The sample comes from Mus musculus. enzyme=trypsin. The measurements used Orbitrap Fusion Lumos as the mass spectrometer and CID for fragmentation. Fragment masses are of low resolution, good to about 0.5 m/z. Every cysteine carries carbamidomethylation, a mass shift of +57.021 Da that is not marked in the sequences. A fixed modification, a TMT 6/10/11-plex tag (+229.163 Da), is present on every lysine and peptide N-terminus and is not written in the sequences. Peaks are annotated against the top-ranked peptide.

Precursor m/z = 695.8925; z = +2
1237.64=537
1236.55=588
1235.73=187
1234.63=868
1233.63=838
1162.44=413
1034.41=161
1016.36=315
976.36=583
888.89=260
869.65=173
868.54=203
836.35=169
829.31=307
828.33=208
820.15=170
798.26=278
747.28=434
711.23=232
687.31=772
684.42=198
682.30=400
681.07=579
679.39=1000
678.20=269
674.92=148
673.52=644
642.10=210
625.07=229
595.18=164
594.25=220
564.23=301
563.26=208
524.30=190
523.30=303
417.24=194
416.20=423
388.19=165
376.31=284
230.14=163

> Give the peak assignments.
y1 (376.31) | a2 (388.19) | b2 (416.20) | y2 (523.30) | b3 (563.26) | y3 (594.25) | y4 (681.07) | prec-H2O^2 (687.31) | y5 (828.33) | b6 (868.54)

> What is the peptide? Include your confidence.
GEFFSAFK - 0.99

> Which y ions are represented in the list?
y1, y2, y3, y4 and y5.